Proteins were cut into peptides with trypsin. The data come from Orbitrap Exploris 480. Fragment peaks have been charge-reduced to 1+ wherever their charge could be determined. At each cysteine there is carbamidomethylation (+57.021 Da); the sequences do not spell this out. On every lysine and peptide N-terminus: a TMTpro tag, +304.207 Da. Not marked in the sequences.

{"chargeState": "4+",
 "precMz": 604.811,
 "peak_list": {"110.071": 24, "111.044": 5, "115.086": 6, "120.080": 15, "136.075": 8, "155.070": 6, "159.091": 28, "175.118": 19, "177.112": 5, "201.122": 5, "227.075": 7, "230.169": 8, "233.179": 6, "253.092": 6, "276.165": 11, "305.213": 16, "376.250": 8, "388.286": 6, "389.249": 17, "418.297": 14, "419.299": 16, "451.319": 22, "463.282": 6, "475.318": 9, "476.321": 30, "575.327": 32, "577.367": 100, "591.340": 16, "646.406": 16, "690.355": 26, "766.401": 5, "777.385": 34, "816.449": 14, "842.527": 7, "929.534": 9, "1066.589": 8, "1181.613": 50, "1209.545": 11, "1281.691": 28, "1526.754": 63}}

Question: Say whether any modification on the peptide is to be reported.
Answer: The answer is no.

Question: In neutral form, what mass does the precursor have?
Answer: It comes to 2415.215 Da, via (m/z − 1.00728) × 4.

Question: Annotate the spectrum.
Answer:
175.12,y1+
276.17,y2+
389.25,y3+
575.33,y4+
690.36,y5+
777.39,y6+
376.25,b1+
463.28,b2+
591.34,b3+
816.45,b5+
929.53,b6+
1066.59,b7+
1181.61,b8+
1526.75,b11+
201.12,IS internal
253.09,HD internal
110.07,imm H
159.09,imm W
305.21,tag ion

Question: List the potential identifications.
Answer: ASQPQLHDVMDISDWITR
Confidence: 0.99

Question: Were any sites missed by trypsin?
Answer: None were missed.

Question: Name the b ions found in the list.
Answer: b1, b2, b3, b5, b6, b7, b8 and b11.

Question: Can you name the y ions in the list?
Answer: y1, y2, y3, y4, y5 and y6.